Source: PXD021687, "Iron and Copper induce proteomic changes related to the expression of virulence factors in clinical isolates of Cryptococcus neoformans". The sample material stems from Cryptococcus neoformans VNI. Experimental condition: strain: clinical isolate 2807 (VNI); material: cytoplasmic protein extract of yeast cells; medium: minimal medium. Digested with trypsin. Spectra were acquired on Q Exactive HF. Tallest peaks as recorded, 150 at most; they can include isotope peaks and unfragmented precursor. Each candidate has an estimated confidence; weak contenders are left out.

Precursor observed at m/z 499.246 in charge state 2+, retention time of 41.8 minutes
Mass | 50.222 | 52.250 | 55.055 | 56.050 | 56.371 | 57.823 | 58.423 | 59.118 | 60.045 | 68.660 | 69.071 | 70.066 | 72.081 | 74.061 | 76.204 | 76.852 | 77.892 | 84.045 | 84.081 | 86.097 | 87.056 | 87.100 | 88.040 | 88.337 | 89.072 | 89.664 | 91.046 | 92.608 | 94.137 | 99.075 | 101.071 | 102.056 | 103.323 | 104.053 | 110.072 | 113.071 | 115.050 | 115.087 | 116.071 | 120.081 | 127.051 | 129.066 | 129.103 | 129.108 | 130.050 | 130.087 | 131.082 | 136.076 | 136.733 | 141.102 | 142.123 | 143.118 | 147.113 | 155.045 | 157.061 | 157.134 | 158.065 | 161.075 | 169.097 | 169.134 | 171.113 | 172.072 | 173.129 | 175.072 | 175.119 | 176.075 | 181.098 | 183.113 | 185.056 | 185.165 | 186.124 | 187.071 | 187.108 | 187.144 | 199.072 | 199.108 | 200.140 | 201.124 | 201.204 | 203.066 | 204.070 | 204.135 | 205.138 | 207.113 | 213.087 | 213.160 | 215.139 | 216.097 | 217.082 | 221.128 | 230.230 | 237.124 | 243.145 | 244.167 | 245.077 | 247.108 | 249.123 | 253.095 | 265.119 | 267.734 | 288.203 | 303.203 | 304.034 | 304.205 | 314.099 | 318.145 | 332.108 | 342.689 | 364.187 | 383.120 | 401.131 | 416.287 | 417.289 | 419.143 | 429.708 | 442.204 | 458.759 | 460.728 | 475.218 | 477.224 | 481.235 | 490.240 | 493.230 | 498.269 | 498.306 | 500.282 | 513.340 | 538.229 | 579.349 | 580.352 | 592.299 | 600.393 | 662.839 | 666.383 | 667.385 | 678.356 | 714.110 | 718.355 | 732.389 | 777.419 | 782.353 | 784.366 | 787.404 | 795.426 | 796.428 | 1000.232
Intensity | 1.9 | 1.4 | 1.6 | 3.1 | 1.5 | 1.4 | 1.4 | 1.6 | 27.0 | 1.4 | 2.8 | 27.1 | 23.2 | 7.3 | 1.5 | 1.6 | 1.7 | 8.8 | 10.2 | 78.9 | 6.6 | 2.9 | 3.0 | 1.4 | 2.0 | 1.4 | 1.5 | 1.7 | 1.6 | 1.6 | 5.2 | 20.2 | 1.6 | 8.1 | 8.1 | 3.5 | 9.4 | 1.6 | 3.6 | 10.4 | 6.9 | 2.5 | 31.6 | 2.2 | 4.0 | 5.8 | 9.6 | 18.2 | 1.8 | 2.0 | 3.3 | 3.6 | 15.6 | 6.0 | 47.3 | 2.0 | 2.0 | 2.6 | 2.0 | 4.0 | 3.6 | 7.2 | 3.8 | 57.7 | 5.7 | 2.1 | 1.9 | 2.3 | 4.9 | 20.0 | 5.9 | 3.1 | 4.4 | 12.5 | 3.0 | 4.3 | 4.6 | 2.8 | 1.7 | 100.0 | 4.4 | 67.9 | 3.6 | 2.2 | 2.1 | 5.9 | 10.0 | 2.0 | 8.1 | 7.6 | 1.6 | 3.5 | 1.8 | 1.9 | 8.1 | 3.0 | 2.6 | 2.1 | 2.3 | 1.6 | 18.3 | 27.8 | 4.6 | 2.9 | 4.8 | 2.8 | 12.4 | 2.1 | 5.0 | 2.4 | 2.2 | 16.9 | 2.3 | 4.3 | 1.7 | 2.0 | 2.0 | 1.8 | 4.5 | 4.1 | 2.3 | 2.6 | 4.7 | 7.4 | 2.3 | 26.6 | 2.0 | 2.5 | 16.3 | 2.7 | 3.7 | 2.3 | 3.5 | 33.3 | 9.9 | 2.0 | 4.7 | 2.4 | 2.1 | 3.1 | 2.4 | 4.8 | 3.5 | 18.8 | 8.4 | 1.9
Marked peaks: 60.045 -> a1, 72.081 -> immonium V, 84.045 -> immonium E-18, 84.081 -> immonium K-17, 86.097 -> immonium L/I, 87.100 -> immonium L/I iso1, 88.040 -> immonium D, 102.056 -> immonium E, 129.103 -> y1-18, 130.087 -> y1-17, 136.076 -> immonium Y, 147.113 -> y1, 175.072 -> a2, 176.075 -> a2 iso1, 185.056 -> b2-18, 185.165 -> internal LV-28, 186.124 -> y2-18, 187.108 -> y2-17, 199.072 -> internal ES-18, 203.066 -> b2, 204.070 -> b2 iso1, 204.135 -> y2, 205.138 -> y2 iso1, 213.160 -> internal LV, 217.082 -> internal ES, 245.077 -> internal DE, 303.203 -> y3, 304.205 -> y3 iso1, 314.099 -> b3-18, 332.108 -> b3, 364.187 -> internal SYL, 401.131 -> b4-18, 416.287 -> y4, 417.289 -> y4 iso1, 419.143 -> b4, 490.240 -> parent-18(2+), 493.230 -> internal ESYL, 579.349 -> y5, 580.352 -> y5 iso1, 666.383 -> y6, 667.385 -> y6 iso1, 777.419 -> y7-18, 795.426 -> y7, 796.428 -> y7 iso1
Ranked matches: {"SDESYLVGK": "99%"}
Elemental formula: C43H68N10O17; Calculated mass: 996.4764 Da; Backbone bonds with an ion: 7 of 8; Protein: Pyruvate carboxylase (CNAG_05907, J9VP17); Protein positions: 97-105; Neutral mass: 996.477 Da